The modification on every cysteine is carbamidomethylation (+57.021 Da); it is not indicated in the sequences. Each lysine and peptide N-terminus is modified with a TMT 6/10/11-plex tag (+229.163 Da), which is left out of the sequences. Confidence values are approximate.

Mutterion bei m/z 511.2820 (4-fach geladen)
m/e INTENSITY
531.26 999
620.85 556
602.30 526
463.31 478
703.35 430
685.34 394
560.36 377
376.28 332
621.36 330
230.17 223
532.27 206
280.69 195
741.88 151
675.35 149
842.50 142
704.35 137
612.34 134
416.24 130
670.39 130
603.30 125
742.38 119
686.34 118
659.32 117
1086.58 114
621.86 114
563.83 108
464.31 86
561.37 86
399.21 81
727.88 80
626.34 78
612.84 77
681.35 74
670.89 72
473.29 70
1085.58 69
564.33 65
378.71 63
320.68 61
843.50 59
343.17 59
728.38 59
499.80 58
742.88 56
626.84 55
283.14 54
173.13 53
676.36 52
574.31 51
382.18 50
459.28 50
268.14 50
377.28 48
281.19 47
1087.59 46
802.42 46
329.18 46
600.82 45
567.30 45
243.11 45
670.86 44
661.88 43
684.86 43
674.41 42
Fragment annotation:
376.28	y1
802.42	y5
626.84	y8^2
564.33	b7^2
620.85	b8^2
499.80	y7-H3PO4^2
280.69	y3^2 or b3^2
560.36	y3 or b3
741.88	b10^2 or y10^2
377.28	y1 13C
Assignment: CVAQ[Deamidated]TRT[Phospho]ILQ[Deamidated]ALK, probability 25%; or CVAQ[Deamidated]T[Phospho]RTILQ[Deamidated]ALK, probability 15%
Too few site-determining ions to place the modification firmly.
Observed mass: 2041.099 Da

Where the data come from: Organism(s): Mus musculus. Sample details: strain: C57BL/6J; material: pancreatic islets. Fragment tolerance: 0.5 m/z.